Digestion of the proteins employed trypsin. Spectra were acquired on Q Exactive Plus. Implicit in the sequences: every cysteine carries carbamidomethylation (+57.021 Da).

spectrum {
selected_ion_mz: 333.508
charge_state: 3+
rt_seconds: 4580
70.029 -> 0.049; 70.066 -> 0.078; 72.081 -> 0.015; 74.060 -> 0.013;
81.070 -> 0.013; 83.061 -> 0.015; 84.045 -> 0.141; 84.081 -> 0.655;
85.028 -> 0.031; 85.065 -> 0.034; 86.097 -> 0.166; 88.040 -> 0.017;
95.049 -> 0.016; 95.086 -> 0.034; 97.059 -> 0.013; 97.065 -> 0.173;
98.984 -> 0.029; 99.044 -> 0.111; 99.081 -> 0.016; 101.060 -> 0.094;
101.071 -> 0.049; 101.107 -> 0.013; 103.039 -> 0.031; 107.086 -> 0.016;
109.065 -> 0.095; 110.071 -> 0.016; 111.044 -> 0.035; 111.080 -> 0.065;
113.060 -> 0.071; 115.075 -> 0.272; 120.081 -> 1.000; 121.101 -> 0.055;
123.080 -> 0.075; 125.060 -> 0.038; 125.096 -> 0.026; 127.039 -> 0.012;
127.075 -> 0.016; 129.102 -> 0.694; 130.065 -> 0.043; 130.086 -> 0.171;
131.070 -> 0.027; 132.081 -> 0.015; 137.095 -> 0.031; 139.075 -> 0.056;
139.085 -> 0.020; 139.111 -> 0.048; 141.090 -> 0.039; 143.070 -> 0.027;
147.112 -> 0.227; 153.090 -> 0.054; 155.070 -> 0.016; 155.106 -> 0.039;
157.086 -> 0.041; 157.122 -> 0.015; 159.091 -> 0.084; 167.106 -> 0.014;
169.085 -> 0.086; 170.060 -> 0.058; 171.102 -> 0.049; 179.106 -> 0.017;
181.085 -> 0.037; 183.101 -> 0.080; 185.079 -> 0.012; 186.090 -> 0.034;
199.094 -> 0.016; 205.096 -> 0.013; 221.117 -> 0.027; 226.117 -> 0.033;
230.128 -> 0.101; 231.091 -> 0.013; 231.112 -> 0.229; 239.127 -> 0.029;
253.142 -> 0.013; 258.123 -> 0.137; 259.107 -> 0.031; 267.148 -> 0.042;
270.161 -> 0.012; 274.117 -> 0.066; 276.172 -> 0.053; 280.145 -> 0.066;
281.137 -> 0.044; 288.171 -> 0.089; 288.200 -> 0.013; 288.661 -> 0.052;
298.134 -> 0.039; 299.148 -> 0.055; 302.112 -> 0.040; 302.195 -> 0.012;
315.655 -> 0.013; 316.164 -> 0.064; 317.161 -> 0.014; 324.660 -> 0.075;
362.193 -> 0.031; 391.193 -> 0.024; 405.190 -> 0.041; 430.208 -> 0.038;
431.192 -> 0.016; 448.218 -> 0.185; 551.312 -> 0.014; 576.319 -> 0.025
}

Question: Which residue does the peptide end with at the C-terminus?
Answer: That is lysine (K).

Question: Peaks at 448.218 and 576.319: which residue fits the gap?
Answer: The gap equals 128.101 and corresponds to lysine (K), which has a residue mass of 128.095.

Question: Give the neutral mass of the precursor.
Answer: From (m/z − 1.00728) × 3 we get 997.502 Da.

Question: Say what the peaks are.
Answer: 120.081 imm F | 129.102 y1-H2O | 84.081 imm K-NH3 | 147.112 y1 | 448.218 y3 | 130.086 y1-NH3 | 84.045 imm Q-NH3 | 258.123 b2-H2O | 159.091 imm W | 324.660 b5-H2O++ | 280.145 y4-NH3++ | 316.164 y2-NH3 | 288.661 y4++ | 101.071 a1 | 267.148 b4-H2O++ | 405.190 b3-H2O | 430.208 y3-H2O | 259.107 b2-NH3 | 362.193 y5++ | 576.319 y4 | 88.040 imm D | 431.192 y3-NH3 | 101.107 imm K | 74.060 y1++

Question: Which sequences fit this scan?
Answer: QFFKDWK, 95%

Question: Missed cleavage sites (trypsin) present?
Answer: The chain stayed uncut after K4, which makes 1.

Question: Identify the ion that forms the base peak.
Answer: The identity of the m/z 120.081 peak is imm F: the immonium ion of phenylalanine.

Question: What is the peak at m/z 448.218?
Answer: You are looking at y3 at m/z 448.218, which corresponds to the last 3 residues (DWK), charge 1+.